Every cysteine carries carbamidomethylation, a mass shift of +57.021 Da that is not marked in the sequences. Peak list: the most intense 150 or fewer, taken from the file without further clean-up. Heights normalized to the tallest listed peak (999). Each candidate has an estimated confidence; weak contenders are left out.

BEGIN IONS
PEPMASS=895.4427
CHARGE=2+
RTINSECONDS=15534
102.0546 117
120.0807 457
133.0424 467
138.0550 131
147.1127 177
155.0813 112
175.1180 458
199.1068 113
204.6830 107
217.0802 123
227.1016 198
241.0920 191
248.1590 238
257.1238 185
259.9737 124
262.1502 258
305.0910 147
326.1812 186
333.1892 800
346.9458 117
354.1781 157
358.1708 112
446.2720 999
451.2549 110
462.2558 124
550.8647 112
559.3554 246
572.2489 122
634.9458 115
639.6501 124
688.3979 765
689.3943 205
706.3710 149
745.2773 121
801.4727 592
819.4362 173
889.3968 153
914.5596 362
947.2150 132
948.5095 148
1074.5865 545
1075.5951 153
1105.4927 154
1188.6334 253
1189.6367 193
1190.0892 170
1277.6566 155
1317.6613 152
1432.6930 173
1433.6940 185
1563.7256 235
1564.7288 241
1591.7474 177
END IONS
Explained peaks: [(446.27, "y4"), (333.19, "y3"), (688.40, "y6"), (801.47, "y7"), (1074.59, "y9"), (133.04, "imm. C(cam)"), (175.12, "y1"), (914.56, "y8"), (262.15, "y2"), (1188.63, "y10"), (559.36, "y5"), (1189.64, "y10 M+1"), (257.12, "b3"), (1433.69, "y12 M+1"), (1432.69, "y12"), (1075.60, "y9 M+1"), (1317.66, "y11"), (217.08, "internal-TD"), (102.05, "imm. E"), (358.17, "b4")]
Candidates, best first: {"[Carbamyl]-GVGTDENCLIEILASR": 0.99}
Chemical formula: C73H124N22O28S; Calculated mass: 1788.8676 Da; Error: +1.8 ppm; Share of listed intensity explained: 57%; Bond coverage: 13 of 15; From protein: Annexin A10 (ANXA10, Q9UJ72); Organism: Homo sapiens; Measured neutral mass: 1788.871 Da; Order not shown by the fragments: G1-G3

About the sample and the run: Origin (species): Homo sapiens. Experimental condition: fraction: 07. Digestion: trypsin. Ions fragmented via HCD.